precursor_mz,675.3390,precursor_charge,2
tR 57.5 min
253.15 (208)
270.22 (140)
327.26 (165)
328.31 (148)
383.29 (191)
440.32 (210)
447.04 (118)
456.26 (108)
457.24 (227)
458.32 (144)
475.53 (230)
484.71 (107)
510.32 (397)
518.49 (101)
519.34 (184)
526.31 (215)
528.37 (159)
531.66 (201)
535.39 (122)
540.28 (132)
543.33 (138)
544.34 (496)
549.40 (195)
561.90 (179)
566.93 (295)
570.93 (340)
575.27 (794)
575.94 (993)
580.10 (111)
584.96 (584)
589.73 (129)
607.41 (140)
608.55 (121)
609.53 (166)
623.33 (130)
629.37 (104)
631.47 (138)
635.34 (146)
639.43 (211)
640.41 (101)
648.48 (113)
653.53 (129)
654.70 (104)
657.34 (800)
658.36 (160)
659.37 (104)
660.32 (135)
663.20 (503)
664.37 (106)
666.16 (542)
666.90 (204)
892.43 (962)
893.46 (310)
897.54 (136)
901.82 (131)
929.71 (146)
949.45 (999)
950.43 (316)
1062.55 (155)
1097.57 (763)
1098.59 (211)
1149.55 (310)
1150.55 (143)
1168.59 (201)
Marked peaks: y2 at 253.15 | b3-H2O at 270.22 | b4-H2O at 383.29 | b5-H2O at 440.32 | b5 at 458.32 | y11^2+ at 575.27 | b12^2+ at 584.96 | y5 at 623.33 | precursor-H2O^2+ at 666.16 | y8 at 892.43 | y8 13C at 893.46 | y9 at 949.45 | y9 13C at 950.43 | y10 at 1062.55 | b11 at 1097.57 | b11 13C at 1098.59 | y11 at 1149.55 | y11 13C at 1150.55 | b12 at 1168.59
Interpretation: SISLGPGDRDVAY, 99%
Theoretical neutral mass: 1348.6623 Da | Mass error: +0.9 ppm | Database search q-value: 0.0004 | Observed mass: 1348.663 Da | Residues whose order the peaks leave open: S1-I2, P6-D8, R9-V11

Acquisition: The sample was taken from Homo sapiens. Sample conditions: method: Orbitrap Fusion Lumos, chymotrypsin digest, CID. Digest: chymotrypsin. Fragmentation technique: CID. The fragment scans are low resolution (about ±0.5 m/z).